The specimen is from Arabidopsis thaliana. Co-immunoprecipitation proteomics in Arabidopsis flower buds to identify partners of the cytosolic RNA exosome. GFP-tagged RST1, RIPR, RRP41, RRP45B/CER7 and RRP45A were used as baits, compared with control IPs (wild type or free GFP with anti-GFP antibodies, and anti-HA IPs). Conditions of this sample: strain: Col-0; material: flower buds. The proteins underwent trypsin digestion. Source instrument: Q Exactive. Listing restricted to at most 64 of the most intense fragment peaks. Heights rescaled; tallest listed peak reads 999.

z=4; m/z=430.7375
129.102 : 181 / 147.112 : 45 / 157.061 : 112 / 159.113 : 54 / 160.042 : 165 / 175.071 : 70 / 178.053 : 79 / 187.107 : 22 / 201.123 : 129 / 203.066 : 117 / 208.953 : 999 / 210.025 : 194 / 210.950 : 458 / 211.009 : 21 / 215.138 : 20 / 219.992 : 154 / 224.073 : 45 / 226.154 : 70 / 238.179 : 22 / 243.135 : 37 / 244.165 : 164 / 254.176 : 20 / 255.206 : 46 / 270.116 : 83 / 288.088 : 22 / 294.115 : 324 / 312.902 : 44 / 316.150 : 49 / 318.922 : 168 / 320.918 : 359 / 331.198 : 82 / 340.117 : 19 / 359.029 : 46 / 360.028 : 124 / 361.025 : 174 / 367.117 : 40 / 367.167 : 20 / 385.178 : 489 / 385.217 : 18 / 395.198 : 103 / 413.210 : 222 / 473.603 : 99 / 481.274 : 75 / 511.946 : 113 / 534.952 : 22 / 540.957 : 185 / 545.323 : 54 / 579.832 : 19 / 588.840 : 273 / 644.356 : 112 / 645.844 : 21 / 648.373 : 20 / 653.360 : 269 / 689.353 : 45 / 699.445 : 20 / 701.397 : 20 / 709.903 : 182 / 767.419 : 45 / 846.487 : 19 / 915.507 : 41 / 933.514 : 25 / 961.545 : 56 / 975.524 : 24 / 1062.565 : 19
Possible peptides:
  VSDLESKFDRLVSPK [99%]
Formula: C76H126N20O25
Mass error: +0.3 ppm
Intensity explained: 30%
Bond coverage: 12 of 14
Observed mass: 1718.921 Da
Order not shown by the fragments: F8-D9, R10-L11
Annotated peaks:
147.112: y1
244.165: y2
331.198: y3
699.445: y6
961.545: y8
481.274: y8^2+
545.323: y9^2+
588.840: y10^2+
653.360: y11^2+
709.903: y12^2+
473.603: y12^3+
767.419: y13^2+
511.946: y13^3+
540.957: y14^3+
187.107: b2
645.844: b11^2+
129.102: y1-H2O
226.154: y2-H2O
579.832: y10-H2O^2+
644.356: y11-H2O^2+
701.397: y12-NH3^2+
159.113: a2
316.150: int. SDL
385.217: int. DRL